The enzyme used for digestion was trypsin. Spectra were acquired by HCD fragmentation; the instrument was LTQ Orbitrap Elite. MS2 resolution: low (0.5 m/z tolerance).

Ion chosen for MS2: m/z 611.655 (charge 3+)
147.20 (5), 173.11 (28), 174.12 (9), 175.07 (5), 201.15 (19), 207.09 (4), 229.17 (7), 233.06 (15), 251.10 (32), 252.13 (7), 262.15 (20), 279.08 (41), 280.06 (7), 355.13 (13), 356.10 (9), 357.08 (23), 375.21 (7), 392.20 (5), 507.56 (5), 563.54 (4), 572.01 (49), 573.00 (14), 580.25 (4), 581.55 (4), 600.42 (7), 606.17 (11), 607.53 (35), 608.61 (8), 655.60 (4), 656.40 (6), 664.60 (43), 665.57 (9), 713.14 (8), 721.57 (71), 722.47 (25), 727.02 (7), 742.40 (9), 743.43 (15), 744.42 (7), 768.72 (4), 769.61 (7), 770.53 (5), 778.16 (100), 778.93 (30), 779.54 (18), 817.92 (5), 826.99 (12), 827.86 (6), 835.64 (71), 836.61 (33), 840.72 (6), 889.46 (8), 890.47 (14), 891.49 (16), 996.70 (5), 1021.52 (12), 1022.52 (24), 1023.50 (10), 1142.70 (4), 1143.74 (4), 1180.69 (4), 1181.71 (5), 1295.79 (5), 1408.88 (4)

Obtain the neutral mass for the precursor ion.
Neutral mass: 1831.943 Da; formula: (m/z − 1.00728) × 3.

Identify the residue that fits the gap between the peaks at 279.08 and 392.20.
The observed gap, 113.12, agrees with the residue mass of leucine or isoleucine (L/I), 113.08.

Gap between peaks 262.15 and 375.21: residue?
The spacing of 113.06 matches leucine or isoleucine (L/I), whose residue mass is 113.08.

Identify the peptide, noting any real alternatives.
YDLNNAPNRLSSLIDK
Probability: 0.99
Competing matches: none

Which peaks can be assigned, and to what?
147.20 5 y1
173.11 28 unknown
174.12 9 unknown
175.07 5 unknown
201.15 19 unknown
207.09 4 unknown
229.17 7 unknown
233.06 15 unknown
251.10 32 a2
252.13 7 unknown
262.15 20 y2
279.08 41 b2
280.06 7 unknown
355.13 13 unknown
356.10 9 unknown
357.08 23 y3-18
375.21 7 y3
392.20 5 b3
507.56 5 unknown
563.54 4 unknown
572.01 49 y10^2
573.00 14 unknown
580.25 4 unknown
581.55 4 unknown
600.42 7 unknown
606.17 11 unknown
607.53 35 y11^2
608.61 8 unknown
655.60 4 y12-18^2
656.40 6 unknown
664.60 43 y12^2
665.57 9 unknown
713.14 8 unknown
721.57 71 y13^2
722.47 25 unknown
727.02 7 unknown
742.40 9 unknown
743.43 15 unknown
744.42 7 unknown
768.72 4 unknown
769.61 7 unknown
770.53 5 unknown
778.16 100 y14^2
778.93 30 unknown
779.54 18 unknown
817.92 5 unknown
826.99 12 unknown
827.86 6 unknown
835.64 71 y15^2
836.61 33 unknown
840.72 6 unknown
889.46 8 unknown
890.47 14 unknown
891.49 16 unknown
996.70 5 unknown
1021.52 12 unknown
1022.52 24 unknown
1023.50 10 unknown
1142.70 4 y10
1143.74 4 unknown
1180.69 4 unknown
1181.71 5 unknown
1295.79 5 unknown
1408.88 4 unknown

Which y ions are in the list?
y1, y2, y3, y10, y11, y12, y13, y14 and y15.

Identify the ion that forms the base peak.
The annotation at m/z 778.16 is y14^2, which stands for the last 14 residues (LNNAPNRLSSLIDK), charge 2+.

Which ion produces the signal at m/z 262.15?
The identity of the m/z 262.15 peak is y2: the last 2 residues (DK), charge 1+.